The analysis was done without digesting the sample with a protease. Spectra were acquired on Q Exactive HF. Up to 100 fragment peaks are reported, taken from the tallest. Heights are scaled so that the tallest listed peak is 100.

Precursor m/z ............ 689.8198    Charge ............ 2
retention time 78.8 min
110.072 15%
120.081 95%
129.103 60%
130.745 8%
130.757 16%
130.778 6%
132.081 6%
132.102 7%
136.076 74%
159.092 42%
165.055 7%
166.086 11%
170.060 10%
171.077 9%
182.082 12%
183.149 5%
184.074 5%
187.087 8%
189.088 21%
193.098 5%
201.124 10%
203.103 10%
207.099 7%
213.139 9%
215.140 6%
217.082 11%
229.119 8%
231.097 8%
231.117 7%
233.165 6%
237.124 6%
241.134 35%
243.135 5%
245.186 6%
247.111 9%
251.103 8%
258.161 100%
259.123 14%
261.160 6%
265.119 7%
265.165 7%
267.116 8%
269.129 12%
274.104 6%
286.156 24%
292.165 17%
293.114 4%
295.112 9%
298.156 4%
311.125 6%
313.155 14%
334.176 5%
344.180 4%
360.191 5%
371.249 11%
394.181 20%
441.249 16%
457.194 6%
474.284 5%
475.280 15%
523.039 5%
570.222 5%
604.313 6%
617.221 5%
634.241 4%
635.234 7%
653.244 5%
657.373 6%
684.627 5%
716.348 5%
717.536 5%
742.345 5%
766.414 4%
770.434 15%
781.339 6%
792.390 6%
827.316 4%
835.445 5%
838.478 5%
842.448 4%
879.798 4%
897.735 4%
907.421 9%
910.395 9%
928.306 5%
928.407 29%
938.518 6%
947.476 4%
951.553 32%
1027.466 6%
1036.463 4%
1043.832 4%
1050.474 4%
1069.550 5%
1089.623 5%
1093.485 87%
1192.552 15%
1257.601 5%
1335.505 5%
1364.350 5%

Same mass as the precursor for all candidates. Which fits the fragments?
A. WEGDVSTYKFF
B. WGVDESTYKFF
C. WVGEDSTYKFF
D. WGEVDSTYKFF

WVGEDSTYKFF (C). Matched b and y ions by option: 6 for A, 7 for B, 10 for C and 7 for D.

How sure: confident, 99%
Marked peaks:
immonium F: 120.081
immonium Y: 136.076
immonium W: 159.092
y1: 166.086
internal ST-H2O: 171.077
internal ST: 189.088
internal TY-CO: 237.124
a2: 258.161
internal TY: 265.119
b2: 286.156
internal YK: 292.165
y2: 313.155
y5-H2O^2+: 344.180
y3: 441.249
y4: 604.313
y6: 792.390
y7: 907.421
y8: 1036.463
y9: 1093.485
y10: 1192.552